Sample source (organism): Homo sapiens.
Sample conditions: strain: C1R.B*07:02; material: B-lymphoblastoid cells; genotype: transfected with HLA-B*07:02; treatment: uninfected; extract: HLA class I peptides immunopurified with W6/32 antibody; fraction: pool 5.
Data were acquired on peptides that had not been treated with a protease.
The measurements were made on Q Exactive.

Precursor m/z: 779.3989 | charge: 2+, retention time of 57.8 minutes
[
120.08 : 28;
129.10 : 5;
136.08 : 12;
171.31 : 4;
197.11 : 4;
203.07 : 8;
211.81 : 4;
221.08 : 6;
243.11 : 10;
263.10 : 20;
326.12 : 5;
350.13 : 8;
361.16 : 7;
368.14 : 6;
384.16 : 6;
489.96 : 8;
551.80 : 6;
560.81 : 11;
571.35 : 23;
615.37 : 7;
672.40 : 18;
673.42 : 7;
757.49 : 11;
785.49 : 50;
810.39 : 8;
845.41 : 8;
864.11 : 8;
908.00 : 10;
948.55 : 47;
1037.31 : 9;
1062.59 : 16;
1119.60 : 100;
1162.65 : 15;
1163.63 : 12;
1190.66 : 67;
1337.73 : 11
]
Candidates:
1. RSTIITLYNGAFDS	99%
Monoisotopic mass: 1556.7835 Da
Mass error: -0.1 ppm
Matched intensity: 76%
Bond coverage: 8 of 13
Source protein: Equilibrative nucleobase transporter 1 (SLC43A3, Q8NBI5)
Location: 155-168
Taxon: Homo sapiens
Precursor neutral mass: 1556.783 Da
Order not shown by the fragments: R1-I5, D13-S14
Assignments:
[
120.08 : 28 imm F;
129.10 : 5 ?;
136.08 : 12 imm Y;
171.31 : 4 ?;
197.11 : 4 ?;
203.07 : 8 y2-H2O;
211.81 : 4 ?;
221.08 : 6 y2;
243.11 : 10 int NGA;
263.10 : 20 int FD;
326.12 : 5 ?;
350.13 : 8 y3-H2O;
361.16 : 7 ?;
368.14 : 6 y3;
384.16 : 6 ?;
489.96 : 8 ?;
551.80 : 6 b10-NH3++;
560.81 : 11 ?;
571.35 : 23 b5;
615.37 : 7 ?;
672.40 : 18 b6;
673.42 : 7 ?;
757.49 : 11 a7;
785.49 : 50 b7;
810.39 : 8 ?;
845.41 : 8 ?;
864.11 : 8 ?;
908.00 : 10 ?;
948.55 : 47 b8;
1037.31 : 9 ?;
1062.59 : 16 b9;
1119.60 : 100 b10;
1162.65 : 15 ?;
1163.63 : 12 ?;
1190.66 : 67 b11;
1337.73 : 11 b12
]